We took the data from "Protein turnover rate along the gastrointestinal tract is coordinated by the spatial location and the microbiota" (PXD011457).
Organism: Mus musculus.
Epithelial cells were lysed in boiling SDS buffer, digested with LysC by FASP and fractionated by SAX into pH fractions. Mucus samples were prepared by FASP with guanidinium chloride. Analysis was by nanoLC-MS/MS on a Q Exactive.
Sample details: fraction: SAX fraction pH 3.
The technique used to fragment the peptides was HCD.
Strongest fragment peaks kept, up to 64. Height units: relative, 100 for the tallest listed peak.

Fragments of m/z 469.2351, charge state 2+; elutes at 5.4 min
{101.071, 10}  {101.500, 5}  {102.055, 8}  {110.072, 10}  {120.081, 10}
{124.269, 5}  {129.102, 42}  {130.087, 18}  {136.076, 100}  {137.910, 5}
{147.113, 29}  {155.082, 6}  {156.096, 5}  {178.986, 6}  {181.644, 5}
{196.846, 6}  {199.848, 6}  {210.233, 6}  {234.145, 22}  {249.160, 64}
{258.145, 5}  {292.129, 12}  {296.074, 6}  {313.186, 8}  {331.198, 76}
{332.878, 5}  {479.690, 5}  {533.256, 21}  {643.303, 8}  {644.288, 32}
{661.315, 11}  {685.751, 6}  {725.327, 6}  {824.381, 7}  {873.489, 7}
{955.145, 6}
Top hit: LYQSDPSK, 0.99
Chemical formula: C41H64N10O15
Error: +0.4 ppm
Matched intensity: 78%
Cleavages seen: 6 of 7
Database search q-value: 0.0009
Organism: Mus musculus
Neutral mass: 936.456 Da
Residues whose order the peaks leave open: S4-D5
Peaks accounted for:
{101.071, 10} [imm Q]  {101.500, 5} [unknown]  {102.055, 8} [unknown]  {110.072, 10} [unknown]  {120.081, 10} [unknown]
{124.269, 5} [unknown]  {129.102, 42} [y1-18]  {130.087, 18} [y1-17]  {136.076, 100} [imm Y]  {137.910, 5} [unknown]
{147.113, 29} [y1]  {155.082, 6} [unknown]  {156.096, 5} [unknown]  {178.986, 6} [unknown]  {181.644, 5} [unknown]
{196.846, 6} [unknown]  {199.848, 6} [unknown]  {210.233, 6} [unknown]  {234.145, 22} [y2]  {249.160, 64} [a2]
{258.145, 5} [unknown]  {292.129, 12} [internal YQ]  {296.074, 6} [unknown]  {313.186, 8} [y3-18]  {331.198, 76} [y3]
{332.878, 5} [unknown]  {479.690, 5} [unknown]  {533.256, 21} [y5]  {643.303, 8} [y6-18]  {644.288, 32} [y6-17]
{661.315, 11} [y6]  {685.751, 6} [unknown]  {725.327, 6} [unknown]  {824.381, 7} [y7]  {873.489, 7} [unknown]
{955.145, 6} [unknown]